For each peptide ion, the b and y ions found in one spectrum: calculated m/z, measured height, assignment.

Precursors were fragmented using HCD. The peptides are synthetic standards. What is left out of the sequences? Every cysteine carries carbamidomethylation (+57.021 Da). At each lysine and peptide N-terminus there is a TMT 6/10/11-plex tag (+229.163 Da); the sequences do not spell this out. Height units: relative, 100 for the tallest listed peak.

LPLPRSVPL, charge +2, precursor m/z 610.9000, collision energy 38
229.155 42 y2
343.254 70 b1
403.776 15 b5++
440.307 3 b2
447.292 15 b6++
496.826 14 b7++
545.353 4 b8++
553.391 23 b3
668.409 11 y6
781.493 2 y7
878.546 100 y8
893.577 2 b6
992.645 7 b7

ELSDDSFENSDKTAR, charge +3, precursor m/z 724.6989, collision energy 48
175.119 72 y1
246.156 18 y2
347.204 11 y3
352.734 21 y4++
359.213 100 b1
410.248 2 y5++
453.764 1 y6++
472.297 27 b2
510.785 3 y7++
559.329 12 b3
674.356 30 b4
692.357 2 y10++
704.462 9 y4
789.383 45 b5
819.489 2 y5
876.415 14 b6
906.521 2 y6
1020.564 2 y7
1023.483 2 b7
1149.606 2 y8
1152.526 2 b8
1296.675 1 y9

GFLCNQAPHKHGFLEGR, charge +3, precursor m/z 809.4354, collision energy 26
175.119 38 y1
232.140 84 y2
287.192 32 b1
361.183 13 y3
434.260 51 b2
474.267 15 y4
547.344 70 b3
586.841 21 y8++
621.336 13 y5
627.816 5 b9++
655.370 12 y9++
678.357 61 y6
703.896 100 y10++
707.375 42 b4
739.415 19 y11++
806.445 19 b10++
815.416 91 y7
821.418 46 b5
860.466 9 y13++
874.975 14 b11++
903.485 10 b12++
940.481 14 y14++
949.476 77 b6
977.020 7 b13++
997.023 10 y15++
1020.513 89 b7
1033.562 9 b14++
1070.557 8 y16++
1098.083 20 b15++
1117.566 9 b8
1126.594 44 b16++
1172.674 25 y8
1254.625 16 b9
1309.733 16 y9
1406.785 61 y10
1477.823 10 y11

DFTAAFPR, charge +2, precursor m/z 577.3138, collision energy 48
175.119 82 y1
272.172 75 y2
345.197 100 b1
419.240 11 y3
490.277 9 y4
492.266 36 b2
561.314 11 y5
593.313 76 b3
662.362 5 y6
664.350 95 b4
735.387 38 b5
809.430 25 y7

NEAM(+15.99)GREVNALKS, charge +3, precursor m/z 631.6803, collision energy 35
344.213 44 b1
452.729 26 b6++
463.308 100 y2
473.256 74 b2
517.250 12 b7++
544.293 62 b3
566.785 6 b8++
573.346 18 y8++
576.392 76 y3
601.856 94 y9++
623.806 18 b9++
647.429 65 y4
659.325 9 b10++
675.374 6 y10++
691.328 29 b4
710.893 21 y11++
715.867 9 b11++
748.350 6 b5
761.472 76 y5
775.414 15 y12++
860.540 18 y6
989.583 24 y7

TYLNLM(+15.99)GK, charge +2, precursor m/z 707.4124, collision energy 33
331.218 100 b1
376.276 65 y1
433.297 91 y2
494.281 95 b2
580.333 33 y3
607.365 84 b3
721.408 74 b4
807.460 35 y5
834.492 52 b5
920.544 25 y6
981.528 11 b6
1083.607 13 y7

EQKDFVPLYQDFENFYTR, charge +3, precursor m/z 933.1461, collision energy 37
175.119 8 y1
276.167 3 y2
359.213 6 b1
422.768 3 b3++
439.230 3 y3
480.282 100 b4++
487.271 2 b2
553.816 57 b5++
586.298 3 y4
603.350 43 b6++
651.877 7 b7++
700.341 7 y5
708.419 10 b8++
789.950 2 b9++
829.384 2 y6
911.493 3 b11++
959.556 6 b4
976.452 11 y7
977.455 6 y15++
1091.479 5 y8
1106.625 5 b5
1205.693 5 b6
1219.538 4 y9
1382.601 5 y10
1495.685 1 y11
1592.738 5 y12

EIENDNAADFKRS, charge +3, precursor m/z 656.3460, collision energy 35
262.151 3 y2
310.208 2 y3++
359.213 30 b1
383.742 100 y4++
441.256 4 y5++
472.297 24 b2
476.774 4 y6++
512.293 7 y7++
569.314 99 y8++
601.339 25 b3
626.828 4 y9++
683.849 16 y10++
715.382 8 b4
748.371 11 y11++
766.477 8 y4
804.913 17 y12++
830.409 59 b5
853.443 5 b11++
944.452 10 b6
1015.489 3 b7
1201.553 14 b9

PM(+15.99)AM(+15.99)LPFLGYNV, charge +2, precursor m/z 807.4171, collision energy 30
232.129 29 y2
395.193 5 y3
474.258 2 b2
545.295 2 b3
565.298 5 y5
692.331 30 b4
805.415 100 b5
809.419 5 y7
1049.536 45 b7
1162.620 20 b8
1219.642 21 b9
1382.705 5 b10

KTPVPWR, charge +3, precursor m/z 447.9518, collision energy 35
175.119 64 y1
294.218 16 b1++
344.742 47 b2++
361.198 2 y2
393.268 3 b3++
442.802 100 b4++
458.251 28 y3
491.328 5 b5++
584.368 12 b6++
587.428 3 b1
654.372 34 y5
688.476 2 b2
755.420 14 y6
884.597 7 b4

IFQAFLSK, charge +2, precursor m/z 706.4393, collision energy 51
343.254 100 b1
376.276 27 y1
463.308 31 y2
490.323 52 b2
576.392 12 y3
618.381 60 b3
689.418 25 b4
723.460 6 y4
794.497 4 y5
836.487 6 b5
922.556 1 y6
1069.624 1 y7

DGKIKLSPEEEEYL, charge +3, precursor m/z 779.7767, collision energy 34
132.102 10 y1
295.165 23 y2
345.197 100 b1
402.219 2 b2
436.784 2 b4++
615.413 10 b5++
671.955 9 b6++
715.471 18 b7++
828.519 10 b9++
893.040 16 b10++
957.561 24 b11++
997.067 9 y13++
1022.082 25 b12++

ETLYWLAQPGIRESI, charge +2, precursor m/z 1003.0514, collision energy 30
359.213 47 b1
460.260 42 b2
504.278 8 y4
573.345 63 b3
736.408 97 b4
771.436 100 y7
829.467 15 b12++
893.988 8 b13++
899.495 21 y8
922.487 47 b5
937.504 11 b14++
970.532 44 y9
1035.571 33 b6
1083.616 30 y10
1106.608 27 b7
1234.667 41 b8
1269.695 26 y11
1545.842 10 y13